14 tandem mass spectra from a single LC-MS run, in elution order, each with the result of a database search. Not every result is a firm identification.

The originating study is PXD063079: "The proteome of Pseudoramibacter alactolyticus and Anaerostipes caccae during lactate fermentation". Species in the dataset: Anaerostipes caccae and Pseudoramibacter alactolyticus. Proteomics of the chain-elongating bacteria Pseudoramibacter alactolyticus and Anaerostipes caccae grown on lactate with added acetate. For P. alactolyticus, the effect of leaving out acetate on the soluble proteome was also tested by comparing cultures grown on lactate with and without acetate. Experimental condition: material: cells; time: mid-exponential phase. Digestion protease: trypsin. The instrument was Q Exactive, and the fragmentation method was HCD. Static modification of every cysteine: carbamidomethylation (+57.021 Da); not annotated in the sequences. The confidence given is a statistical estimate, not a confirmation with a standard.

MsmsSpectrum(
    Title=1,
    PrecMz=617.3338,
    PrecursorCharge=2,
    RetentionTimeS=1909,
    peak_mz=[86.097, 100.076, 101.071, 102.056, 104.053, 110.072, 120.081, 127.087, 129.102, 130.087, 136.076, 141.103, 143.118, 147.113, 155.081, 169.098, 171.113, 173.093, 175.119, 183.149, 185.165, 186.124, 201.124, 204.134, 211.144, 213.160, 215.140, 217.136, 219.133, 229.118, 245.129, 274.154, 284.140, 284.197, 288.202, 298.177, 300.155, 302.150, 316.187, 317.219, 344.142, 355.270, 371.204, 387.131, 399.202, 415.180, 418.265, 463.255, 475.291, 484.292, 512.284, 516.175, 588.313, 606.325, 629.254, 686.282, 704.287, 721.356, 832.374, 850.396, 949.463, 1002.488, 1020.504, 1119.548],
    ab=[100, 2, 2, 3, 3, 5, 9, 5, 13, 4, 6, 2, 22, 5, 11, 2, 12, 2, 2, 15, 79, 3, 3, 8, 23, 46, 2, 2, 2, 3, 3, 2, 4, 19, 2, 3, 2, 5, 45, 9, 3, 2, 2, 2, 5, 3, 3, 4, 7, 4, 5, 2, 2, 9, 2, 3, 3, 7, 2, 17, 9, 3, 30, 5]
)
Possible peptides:
1. IVAVEDMGTLGK as its M+1 isotope	very high, 99%
Cleavages seen: 10 of 11; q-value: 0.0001; Measured neutral mass: 1232.653 Da (M+1 peak)
Ions assigned: 86.097 = immonium L/I, 102.056 = immonium E, 104.053 = immonium M, 129.102 = y1-H2O, 130.087 = y1-NH3, 143.118 = int. VA-CO, 147.113 = y1, 171.113 = int. VA, 185.165 = a2, 186.124 = y2-H2O, 201.124 = int. VE-CO, 204.134 = y2, 213.160 = b2, 215.140 = int. TL, 229.118 = int. VE, 284.197 = b3, 300.155 = int. AVE, 317.219 = y3, 344.142 = int. VED, 415.180 = int. AVED, 418.265 = y4, 475.291 = y5, 588.313 = y6-H2O, 606.325 = y6, 721.356 = y7, 850.396 = y8, 949.463 = y9, 1002.488 = y10-H2O, 1020.504 = y10

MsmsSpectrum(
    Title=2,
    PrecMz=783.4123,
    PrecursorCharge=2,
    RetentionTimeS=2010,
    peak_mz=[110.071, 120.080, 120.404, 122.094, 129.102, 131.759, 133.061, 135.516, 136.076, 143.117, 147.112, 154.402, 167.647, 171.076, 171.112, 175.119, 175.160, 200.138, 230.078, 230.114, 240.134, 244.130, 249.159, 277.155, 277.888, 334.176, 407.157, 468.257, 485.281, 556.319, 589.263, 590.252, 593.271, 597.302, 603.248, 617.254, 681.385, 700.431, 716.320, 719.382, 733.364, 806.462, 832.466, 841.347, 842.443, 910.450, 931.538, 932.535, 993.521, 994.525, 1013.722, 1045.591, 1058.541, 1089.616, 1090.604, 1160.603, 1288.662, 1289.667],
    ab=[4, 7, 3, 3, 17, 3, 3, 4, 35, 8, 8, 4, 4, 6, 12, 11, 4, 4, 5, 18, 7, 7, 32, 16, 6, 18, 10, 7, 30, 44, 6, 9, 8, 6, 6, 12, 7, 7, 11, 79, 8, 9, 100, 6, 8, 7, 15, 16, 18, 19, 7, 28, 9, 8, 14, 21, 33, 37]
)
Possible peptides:
1. IYGADNVIYAPAAAR as its M+1 isotope	very high, 99%
Cleavages seen: 9 of 14; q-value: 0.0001; Measured neutral mass: 1564.810 Da (M+1 peak)
Ions assigned: 136.076 = immonium Y, 175.119 = y1, 230.078 = int. DN, 240.134 = int. APA, 249.159 = a2, 277.155 = b2, 334.176 = b3, 407.157 = int. YGAD, 468.257 = y5-NH3, 485.281 = y5, 556.319 = y6, 617.254 = b6-NH3, 716.320 = b7-NH3, 719.382 = y7, 832.466 = y8, 931.538 = y9, 932.535 = y9 isotope, 1160.603 = y11, 1288.662 = y13, 1289.667 = y13 isotope

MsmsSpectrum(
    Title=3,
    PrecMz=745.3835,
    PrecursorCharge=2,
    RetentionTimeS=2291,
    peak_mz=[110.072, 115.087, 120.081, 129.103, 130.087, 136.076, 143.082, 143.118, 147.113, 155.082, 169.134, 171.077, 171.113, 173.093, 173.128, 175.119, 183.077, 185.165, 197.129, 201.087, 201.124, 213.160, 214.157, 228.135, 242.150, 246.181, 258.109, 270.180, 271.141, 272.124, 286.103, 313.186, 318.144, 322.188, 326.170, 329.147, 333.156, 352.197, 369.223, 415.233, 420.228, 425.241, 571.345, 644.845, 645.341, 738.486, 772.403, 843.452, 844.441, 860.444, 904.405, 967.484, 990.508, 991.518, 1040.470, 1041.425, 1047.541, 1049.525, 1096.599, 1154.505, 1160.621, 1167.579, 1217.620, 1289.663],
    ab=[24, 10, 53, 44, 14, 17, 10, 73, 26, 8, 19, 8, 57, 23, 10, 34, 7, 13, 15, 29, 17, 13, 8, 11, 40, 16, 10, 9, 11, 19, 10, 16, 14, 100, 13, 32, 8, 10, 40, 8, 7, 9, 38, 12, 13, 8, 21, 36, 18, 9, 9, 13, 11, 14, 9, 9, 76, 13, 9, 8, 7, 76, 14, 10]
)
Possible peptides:
1. AEAGIGFAFQQPPR as its M+1 isotope	very high, 99%
Cleavages seen: 9 of 13; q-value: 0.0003; Measured neutral mass: 1488.752 Da (M+1 peak)
Ions assigned: 120.081 = immonium F, 173.093 = a2, 175.119 = y1, 183.077 = b2-H2O, 201.087 = b2, 228.135 = int. GIG, 242.150 = int. AGI, 258.109 = int. EAG, 272.124 = b3, 329.147 = b4, 352.197 = y3-NH3, 369.223 = y3, 644.845 = y12++, 645.341 = y12++ isotope, 772.403 = y6, 843.452 = y7, 990.508 = y8, 991.518 = y8 isotope, 1047.541 = y9, 1160.621 = y10, 1217.620 = y11

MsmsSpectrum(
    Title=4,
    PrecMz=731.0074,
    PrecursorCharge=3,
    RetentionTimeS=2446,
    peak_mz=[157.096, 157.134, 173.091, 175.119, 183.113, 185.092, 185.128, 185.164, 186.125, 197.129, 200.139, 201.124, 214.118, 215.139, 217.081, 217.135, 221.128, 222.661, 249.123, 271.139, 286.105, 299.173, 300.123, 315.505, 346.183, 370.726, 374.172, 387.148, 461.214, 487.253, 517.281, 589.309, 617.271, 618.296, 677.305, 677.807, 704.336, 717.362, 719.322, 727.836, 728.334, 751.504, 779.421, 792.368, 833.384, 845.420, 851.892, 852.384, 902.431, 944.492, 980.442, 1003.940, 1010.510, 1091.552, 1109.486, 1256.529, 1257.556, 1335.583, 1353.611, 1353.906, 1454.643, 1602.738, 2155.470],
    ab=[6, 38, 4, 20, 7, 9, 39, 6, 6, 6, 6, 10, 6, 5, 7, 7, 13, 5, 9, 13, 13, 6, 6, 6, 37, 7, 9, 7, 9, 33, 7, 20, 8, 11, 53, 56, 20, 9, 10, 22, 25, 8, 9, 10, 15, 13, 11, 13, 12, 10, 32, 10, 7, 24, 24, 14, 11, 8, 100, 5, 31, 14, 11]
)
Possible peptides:
1. IASDTTFTPFEFEDKDGNR as its M+1 isotope	very high, 99%
Cleavages seen: 13 of 18; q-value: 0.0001; Measured neutral mass: 2190.000 Da (M+1 peak)
Ions assigned: 157.134 = a2, 175.119 = y1, 185.128 = b2, 217.081 = int. DT, 221.128 = int. TF-CO, 249.123 = int. TF, 346.183 = y3, 374.172 = int. PFE, 461.214 = y4, 589.309 = y5, 677.305 = y11++, 677.807 = y11++ isotope, 704.336 = y6, 719.322 = y12-NH3++, 727.836 = y12++, 728.334 = y12++ isotope, 792.368 = y13-H2O++, 833.384 = y7, 851.892 = y14++, 980.442 = y8, 1109.486 = y9, 1256.529 = y10, 1335.583 = y11-H2O, 1353.611 = y11, 1454.643 = y12

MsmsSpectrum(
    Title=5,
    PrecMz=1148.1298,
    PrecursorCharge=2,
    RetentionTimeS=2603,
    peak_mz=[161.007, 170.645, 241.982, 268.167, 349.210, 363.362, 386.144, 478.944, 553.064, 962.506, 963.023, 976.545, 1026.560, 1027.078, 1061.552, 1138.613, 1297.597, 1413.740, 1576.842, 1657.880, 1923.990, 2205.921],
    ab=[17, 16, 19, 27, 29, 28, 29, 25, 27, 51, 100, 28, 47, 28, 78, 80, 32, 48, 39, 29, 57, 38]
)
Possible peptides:
1. EIKPAVMITHIGGIDAVAETTK as its M+1 isotope	low, 60%
2. none of these	low, 40%
Measured neutral mass: 2294.245 Da (M+1 peak)
Ions assigned: 268.167 = int. PAV, 349.210 = y3, 962.506 = y19++, 1026.560 = y20++, 1061.552 = y11, 1138.613 = parent-H2O++, 1923.990 = y19

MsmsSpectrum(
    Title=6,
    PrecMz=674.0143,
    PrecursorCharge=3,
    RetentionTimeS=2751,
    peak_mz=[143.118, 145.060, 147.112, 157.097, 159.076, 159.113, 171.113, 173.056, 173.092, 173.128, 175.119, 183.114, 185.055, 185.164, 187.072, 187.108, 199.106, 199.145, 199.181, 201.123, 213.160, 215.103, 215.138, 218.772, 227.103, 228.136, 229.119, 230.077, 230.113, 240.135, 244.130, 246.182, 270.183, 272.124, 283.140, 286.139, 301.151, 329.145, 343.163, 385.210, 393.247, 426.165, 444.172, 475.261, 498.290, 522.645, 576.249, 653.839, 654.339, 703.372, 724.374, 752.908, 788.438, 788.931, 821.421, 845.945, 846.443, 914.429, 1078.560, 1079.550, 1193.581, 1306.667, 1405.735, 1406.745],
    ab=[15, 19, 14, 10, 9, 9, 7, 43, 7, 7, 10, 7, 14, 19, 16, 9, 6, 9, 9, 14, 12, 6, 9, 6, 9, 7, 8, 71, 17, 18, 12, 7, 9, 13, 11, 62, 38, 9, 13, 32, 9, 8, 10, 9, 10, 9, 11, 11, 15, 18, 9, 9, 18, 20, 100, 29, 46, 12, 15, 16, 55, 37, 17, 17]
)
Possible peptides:
1. N[+0.9840]GGVDAVVIDEKPAMEFVK as its M+1 isotope	high, 90%
Cleavages seen: 15 of 18; Measured neutral mass: 2019.021 Da (M+1 peak)
Ions assigned: 143.118 = int. AV-CO, 145.060 = a2, 147.112 = y1, 157.097 = int. GV, 159.076 = int. DA-CO, 171.113 = int. AV, 173.056 = b2, 185.164 = int. VI-CO, 187.072 = int. DA, 187.108 = int. VD-CO, 199.145 = int. VV, 201.123 = int. ID-CO, 213.160 = int. VI, 215.103 = int. VD, 229.119 = int. ID, 230.077 = b3, 246.182 = y2, 270.183 = int. AVV, 272.124 = int. GVD, 286.139 = int. VDA, 301.151 = a4, 329.145 = b4, 343.163 = int. GVDA, 385.210 = int. VDAV, 393.247 = y3, 426.165 = b5-H2O, 444.172 = b5, 475.261 = y8++, 576.249 = int. PAMEF, 653.839 = y11++, 654.339 = y11++ isotope, 703.372 = y12++, 724.374 = y6, 752.908 = y13++, 821.421 = y7, 845.945 = y15++, 846.443 = y15++ isotope, 1078.560 = y9, 1193.581 = y10, 1306.667 = y11, 1405.735 = y12, 1406.745 = y12 isotope

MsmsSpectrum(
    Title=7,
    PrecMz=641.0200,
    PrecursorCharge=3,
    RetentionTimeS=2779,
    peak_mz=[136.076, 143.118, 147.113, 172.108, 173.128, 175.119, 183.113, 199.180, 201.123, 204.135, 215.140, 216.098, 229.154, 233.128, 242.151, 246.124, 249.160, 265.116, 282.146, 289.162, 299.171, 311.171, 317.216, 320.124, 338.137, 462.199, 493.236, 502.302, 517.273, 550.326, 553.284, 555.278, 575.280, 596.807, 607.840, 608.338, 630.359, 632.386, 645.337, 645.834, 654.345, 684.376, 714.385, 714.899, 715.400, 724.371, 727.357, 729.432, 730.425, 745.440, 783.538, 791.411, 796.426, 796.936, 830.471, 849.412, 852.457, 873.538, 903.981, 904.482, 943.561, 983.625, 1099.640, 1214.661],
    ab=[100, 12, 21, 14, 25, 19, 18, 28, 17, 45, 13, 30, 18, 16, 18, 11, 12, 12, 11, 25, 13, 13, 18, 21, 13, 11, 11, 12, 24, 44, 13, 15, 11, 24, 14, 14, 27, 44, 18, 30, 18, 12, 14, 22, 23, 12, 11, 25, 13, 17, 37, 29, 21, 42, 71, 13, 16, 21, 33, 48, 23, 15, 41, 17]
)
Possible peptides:
1. ISQYTIDPEKISEVIGK as its M+1 isotope	very high, 99%
Cleavages seen: 11 of 16; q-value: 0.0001; Measured neutral mass: 1920.038 Da (M+1 peak)
Ions assigned: 136.076 = immonium Y, 147.113 = y1, 173.128 = a2, 183.113 = b2-H2O, 201.123 = b2, 204.135 = y2, 311.171 = b3-H2O, 317.216 = y3, 550.326 = y10++, 575.280 = b5-H2O, 607.840 = y11++, 608.338 = y11++ isotope, 714.899 = y13++, 715.400 = y13++ isotope, 745.440 = y7, 796.426 = y14++, 873.538 = y8, 903.981 = y16++, 904.482 = y16++ isotope, 1099.640 = y10, 1214.661 = y11

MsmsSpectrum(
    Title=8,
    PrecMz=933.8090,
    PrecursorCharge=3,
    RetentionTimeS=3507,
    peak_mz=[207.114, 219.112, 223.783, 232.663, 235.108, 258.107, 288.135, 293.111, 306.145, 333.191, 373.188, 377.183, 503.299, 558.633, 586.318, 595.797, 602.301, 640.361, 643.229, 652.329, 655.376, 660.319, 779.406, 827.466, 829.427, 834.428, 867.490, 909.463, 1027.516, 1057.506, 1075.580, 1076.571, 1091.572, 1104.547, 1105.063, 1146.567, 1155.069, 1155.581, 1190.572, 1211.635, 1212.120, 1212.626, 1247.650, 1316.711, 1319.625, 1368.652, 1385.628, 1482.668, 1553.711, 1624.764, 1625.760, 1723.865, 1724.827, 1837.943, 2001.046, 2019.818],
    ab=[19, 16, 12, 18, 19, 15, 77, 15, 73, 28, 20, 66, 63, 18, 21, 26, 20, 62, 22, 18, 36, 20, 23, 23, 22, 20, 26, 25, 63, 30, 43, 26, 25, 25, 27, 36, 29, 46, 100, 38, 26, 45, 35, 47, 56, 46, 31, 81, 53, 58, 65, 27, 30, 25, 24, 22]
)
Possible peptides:
1. ASFALTAGDKLVAAYEYCNLHGLWK as its M+1 isotope	very high, 99%
Cleavages seen: 15 of 24; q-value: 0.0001; Measured neutral mass: 2798.405 Da (M+1 peak)
Ions assigned: 207.114 = int. SF-CO, 219.112 = int. FA, 235.108 = int. SF, 288.135 = b3-H2O, 293.111 = int. YE, 306.145 = b3, 333.191 = y2, 377.183 = b4, 503.299 = y4, 595.797 = y9++, 640.361 = y5, 660.319 = y10++, 867.490 = y7, 1027.516 = y8, 1075.580 = b11, 1104.547 = y19++, 1146.567 = y20-NH3++, 1155.069 = y20++, 1155.581 = y20++ isotope, 1190.572 = y9, 1211.635 = y21++, 1316.711 = b14, 1319.625 = y10, 1482.668 = y11, 1553.711 = y12, 1624.764 = y13, 1625.760 = y13 isotope

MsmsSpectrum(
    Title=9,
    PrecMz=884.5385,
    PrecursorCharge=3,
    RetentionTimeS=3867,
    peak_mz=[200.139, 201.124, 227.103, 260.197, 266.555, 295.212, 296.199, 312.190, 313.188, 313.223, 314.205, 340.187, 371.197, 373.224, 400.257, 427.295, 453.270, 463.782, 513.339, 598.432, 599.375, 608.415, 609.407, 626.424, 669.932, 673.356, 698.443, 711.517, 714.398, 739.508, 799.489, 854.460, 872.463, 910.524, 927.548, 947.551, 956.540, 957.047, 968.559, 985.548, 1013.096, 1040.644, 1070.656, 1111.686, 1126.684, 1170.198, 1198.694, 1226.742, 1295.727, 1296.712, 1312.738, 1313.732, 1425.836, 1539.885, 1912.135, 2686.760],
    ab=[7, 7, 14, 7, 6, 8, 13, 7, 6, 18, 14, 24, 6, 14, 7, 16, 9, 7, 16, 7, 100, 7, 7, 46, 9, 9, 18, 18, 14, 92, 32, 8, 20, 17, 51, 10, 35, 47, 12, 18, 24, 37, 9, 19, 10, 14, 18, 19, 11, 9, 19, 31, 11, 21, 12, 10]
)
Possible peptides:
1. KAISLLIPFKNLNSAIQTVPEIIK as its M+1 isotope	very high, 98%
Cleavages seen: 17 of 23; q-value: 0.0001; Measured neutral mass: 2650.594 Da (M+1 peak)
Ions assigned: 200.139 = b2, 201.124 = int. IS, 227.103 = int. PE, 260.197 = y2, 295.212 = b3-H2O, 296.199 = b3-NH3, 313.188 = int. AIQ, 313.223 = b3, 314.205 = int. ISL, 340.187 = int. PEI, 373.224 = int. PFK, 400.257 = b4, 427.295 = int. ISLL, 453.270 = int. PEII, 513.339 = b5, 598.432 = a6, 599.375 = y5, 608.415 = b6-H2O, 609.407 = b6-NH3, 626.424 = b6, 669.932 = b12++, 698.443 = y6, 711.517 = a7, 714.398 = int. PFKNLN, 739.508 = b7, 799.489 = y7, 910.524 = y8-NH3, 927.548 = y8, 947.551 = y17-H2O++, 956.540 = y17++, 957.047 = y17++ isotope, 968.559 = b18-NH3++, 1013.096 = y18++, 1040.644 = y9, 1111.686 = y10, 1198.694 = y11, 1295.727 = y12-NH3, 1312.738 = y12, 1313.732 = y12 isotope, 1425.836 = y13, 1539.885 = y14

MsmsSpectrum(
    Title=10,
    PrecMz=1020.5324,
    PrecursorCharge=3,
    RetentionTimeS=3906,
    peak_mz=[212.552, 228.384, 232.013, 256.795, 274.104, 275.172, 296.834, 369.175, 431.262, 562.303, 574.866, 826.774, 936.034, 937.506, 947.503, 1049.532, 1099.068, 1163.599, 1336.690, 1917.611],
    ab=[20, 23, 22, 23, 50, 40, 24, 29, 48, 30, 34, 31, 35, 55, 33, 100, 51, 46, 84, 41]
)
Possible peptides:
1. ESGISFIQVPEGVKYGDDTVYIVMGVAGK as its M+1 isotope	high, 90%
Cleavages seen: 7 of 28; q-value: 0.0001; Measured neutral mass: 3058.575 Da (M+1 peak)
Ions assigned: 274.104 = b3, 275.172 = y3, 369.175 = b4-H2O, 431.262 = y5, 562.303 = y6, 1049.532 = y20++, 1099.068 = y21++, 1336.690 = y25++

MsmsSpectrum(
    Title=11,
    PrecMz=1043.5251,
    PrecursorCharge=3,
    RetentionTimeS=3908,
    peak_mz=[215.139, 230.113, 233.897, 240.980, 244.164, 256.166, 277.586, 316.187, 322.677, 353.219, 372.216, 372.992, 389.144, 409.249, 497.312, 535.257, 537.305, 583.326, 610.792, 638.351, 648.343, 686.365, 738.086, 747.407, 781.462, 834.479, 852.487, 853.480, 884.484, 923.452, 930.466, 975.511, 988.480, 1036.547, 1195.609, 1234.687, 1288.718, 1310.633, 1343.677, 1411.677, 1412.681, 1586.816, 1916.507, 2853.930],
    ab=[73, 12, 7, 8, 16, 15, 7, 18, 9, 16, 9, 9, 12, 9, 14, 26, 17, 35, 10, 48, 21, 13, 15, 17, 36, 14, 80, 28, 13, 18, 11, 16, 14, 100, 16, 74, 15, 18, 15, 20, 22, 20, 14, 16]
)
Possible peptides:
1. VGVIGAGTM[+15.9949]GAGIAQAFAQTDGYEVVLCDIK as its M+1 isotope	high, 90%
Cleavages seen: 10 of 30; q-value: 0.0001; Measured neutral mass: 3127.553 Da (M+1 peak)
Ions assigned: 256.166 = b3, 497.312 = b6, 535.257 = y4, 648.343 = y5, 747.407 = y6, 930.466 = b11, 975.511 = y8, 1195.609 = y10, 1310.633 = y11, 1411.677 = y12, 1412.681 = y12 isotope

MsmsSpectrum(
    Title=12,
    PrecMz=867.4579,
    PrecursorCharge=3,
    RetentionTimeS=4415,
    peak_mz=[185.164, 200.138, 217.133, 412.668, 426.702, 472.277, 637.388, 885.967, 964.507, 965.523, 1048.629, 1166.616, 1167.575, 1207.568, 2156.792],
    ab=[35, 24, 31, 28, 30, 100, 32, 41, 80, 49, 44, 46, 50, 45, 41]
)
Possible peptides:
1. AKELGFEVIDFAISNPFTFPVEK as its M+2 isotope	low, 60%
2. none of these	low, 40%
Measured neutral mass: 2599.352 Da (M+2 peak)
Ions assigned: 200.138 = b2, 472.277 = y4, 964.507 = y8

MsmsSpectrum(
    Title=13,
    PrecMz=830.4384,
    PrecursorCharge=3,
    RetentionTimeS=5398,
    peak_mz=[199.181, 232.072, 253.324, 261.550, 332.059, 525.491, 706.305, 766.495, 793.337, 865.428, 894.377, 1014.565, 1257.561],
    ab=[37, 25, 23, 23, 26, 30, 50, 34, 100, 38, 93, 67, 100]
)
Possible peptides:
1. LISASYSLLGLISYLTSGEDETR as its M+1 isotope	low, 60%
2. none of these	low, 40%
Measured neutral mass: 2488.293 Da (M+1 peak)
Ions assigned: 199.181 = a2, 706.305 = y6, 793.337 = y7, 894.377 = y8, 1257.561 = y11

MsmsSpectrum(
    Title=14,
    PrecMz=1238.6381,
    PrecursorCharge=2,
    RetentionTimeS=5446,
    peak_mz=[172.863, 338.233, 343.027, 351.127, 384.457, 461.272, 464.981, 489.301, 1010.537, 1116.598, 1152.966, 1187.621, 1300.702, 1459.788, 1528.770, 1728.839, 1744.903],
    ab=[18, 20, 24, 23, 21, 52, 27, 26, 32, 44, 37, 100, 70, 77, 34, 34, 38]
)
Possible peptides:
1. FSVGIENAEDIIADLDQALSQVK as its M+1 isotope	low, 60%
2. none of these	low, 40%
Measured neutral mass: 2475.262 Da (M+1 peak)
Ions assigned: 461.272 = y4, 1116.598 = y10, 1187.621 = y11, 1300.702 = y12